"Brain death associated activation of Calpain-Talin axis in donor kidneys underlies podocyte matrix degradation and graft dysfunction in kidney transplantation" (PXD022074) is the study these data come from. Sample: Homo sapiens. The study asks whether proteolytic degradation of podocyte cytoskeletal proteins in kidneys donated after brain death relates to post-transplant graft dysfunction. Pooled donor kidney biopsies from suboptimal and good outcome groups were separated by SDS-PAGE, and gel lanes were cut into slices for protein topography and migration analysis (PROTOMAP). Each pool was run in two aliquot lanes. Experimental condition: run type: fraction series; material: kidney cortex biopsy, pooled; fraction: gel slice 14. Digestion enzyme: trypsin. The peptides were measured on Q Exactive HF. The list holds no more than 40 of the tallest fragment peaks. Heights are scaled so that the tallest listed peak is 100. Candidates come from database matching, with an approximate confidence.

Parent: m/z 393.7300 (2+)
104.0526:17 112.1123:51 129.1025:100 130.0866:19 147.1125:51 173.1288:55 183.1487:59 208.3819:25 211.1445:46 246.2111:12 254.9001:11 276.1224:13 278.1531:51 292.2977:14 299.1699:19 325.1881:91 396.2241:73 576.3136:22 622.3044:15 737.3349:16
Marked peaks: 104.0526 [immonium M], 112.1123 [a1+], 129.1025 [y1-H2O+], 130.0866 [y1-NH3+], 147.1125 [y1+], 183.1487 [a2+], 211.1445 [b2+], 278.1531 [y2+], 299.1699 [internal NAI], 325.1881 [b3+], 396.2241 [b4+], 576.3136 [y5+]
Interpretation: [Delta:H(2)C(2)]-IANAIMK
Posterior probability: 90%
Runners-up: nothing close
Modifications: an acetaldehyde adduct on the N-terminus
Matched intensity: 79%
Bonds covered: 5 of 6
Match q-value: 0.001
Protein: Fumarate hydratase, mitochondrial (FH, P07954)
Taxon: Homo sapiens